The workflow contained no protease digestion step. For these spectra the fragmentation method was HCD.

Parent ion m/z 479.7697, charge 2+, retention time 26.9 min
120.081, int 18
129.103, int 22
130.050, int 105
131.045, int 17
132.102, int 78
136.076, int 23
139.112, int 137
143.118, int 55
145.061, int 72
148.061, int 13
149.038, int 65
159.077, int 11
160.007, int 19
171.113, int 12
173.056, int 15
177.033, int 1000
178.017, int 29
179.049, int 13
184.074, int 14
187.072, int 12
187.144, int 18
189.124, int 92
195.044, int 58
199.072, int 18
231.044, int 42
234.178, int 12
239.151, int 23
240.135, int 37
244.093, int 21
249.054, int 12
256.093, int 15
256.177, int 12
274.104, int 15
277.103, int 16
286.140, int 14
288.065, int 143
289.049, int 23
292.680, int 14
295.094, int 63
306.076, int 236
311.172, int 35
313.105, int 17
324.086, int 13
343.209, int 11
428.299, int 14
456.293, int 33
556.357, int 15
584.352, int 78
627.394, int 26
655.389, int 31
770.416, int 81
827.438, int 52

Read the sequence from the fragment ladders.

With a charge of 2+, the precursor at m/z 479.7697 amounts to 957.525 Da as a neutral molecule.

b ions in order from the N-terminus, measured from a proton (1.007):
b2 256.177: +255.170 = a gap (could be R + V, in either order)
b3 343.209: +87.032 = S
b4 456.293: +113.084 = L/I
b5 584.352: +128.059 = Q
b6 655.389: +71.037 = A
b7 770.416: +115.027 = D
b8 827.438: +57.022 = G
Delta mass, final b ion to full peptide (MH+ minus water): 113.08 = L/I

The steps fix [255.170]SLQADGL, where a mass stands for residues that they leave open. Any L could be I.

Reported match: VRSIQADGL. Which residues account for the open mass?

255.170 = VR (calculated 255.170)
Calculated mass 957.524 Da; observed 957.525 Da.

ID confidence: very strong
Explained peaks: y1 +L = 132.102, y2 +G = 189.124, b2 +VR = 256.177, b3 +S = 343.209, b4 +I = 456.293, b5 +Q = 584.352, b5(2+) = 292.680, b6 +A = 655.389, b7 +D = 770.416, b8 +G = 827.438, y2-H2O = 171.113, y3-H2O = 286.140, b2-NH3 = 239.151, a4 = 428.299, a5 = 556.357, a6 = 627.394